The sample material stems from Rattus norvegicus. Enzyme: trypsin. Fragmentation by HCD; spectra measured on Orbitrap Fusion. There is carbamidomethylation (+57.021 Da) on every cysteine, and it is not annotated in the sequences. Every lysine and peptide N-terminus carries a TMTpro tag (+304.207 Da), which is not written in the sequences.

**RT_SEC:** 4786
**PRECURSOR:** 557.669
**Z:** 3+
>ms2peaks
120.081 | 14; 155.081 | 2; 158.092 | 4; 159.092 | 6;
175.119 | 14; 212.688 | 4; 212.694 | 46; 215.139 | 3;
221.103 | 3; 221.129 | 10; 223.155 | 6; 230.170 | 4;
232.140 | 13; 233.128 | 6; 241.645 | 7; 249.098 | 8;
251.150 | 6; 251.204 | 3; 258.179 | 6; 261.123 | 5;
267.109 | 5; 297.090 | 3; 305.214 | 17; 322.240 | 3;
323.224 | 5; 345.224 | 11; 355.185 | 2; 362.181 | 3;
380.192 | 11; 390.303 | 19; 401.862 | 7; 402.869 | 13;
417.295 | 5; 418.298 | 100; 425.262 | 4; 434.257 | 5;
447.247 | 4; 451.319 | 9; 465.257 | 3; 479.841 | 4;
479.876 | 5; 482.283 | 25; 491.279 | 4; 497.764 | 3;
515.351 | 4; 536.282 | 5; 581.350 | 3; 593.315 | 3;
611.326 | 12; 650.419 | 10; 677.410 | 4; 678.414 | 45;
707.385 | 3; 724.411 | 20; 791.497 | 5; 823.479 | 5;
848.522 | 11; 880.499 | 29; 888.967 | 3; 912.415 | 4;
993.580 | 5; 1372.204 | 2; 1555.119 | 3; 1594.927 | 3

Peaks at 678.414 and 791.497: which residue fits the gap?
The residue matching the gap of 113.083 is leucine or isoleucine (L/I), residue mass 113.084.

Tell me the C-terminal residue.
R, arginine.

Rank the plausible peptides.
LPYIGVLEHIGR (almost certain)

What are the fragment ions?
418.298: b1
678.414: b3
880.499: y8
482.283: y4
724.411: y6
390.303: a1
305.214: cleaved tag
175.119: y1
232.140: y2
611.326: y5
848.522: b5
345.224: y3
380.192: int(LEH)
650.419: a3
249.098: int(EH-H2O)
241.645: y4++
223.155: int(HI-CO)
251.150: int(HI)
233.128: int(PY-CO)
823.479: y7
993.580: y9
267.109: int(EH)
791.497: b4
261.123: int(PY)
515.351: b2
158.092: y1-NH3
707.385: y6-NH3
593.315: y5-H2O
362.181: int(LEH-H2O)
465.257: y4-NH3

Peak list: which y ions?
y1, y2, y3, y4, y5, y6, y7, y8 and y9.

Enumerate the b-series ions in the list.
b1, b2, b3, b4 and b5.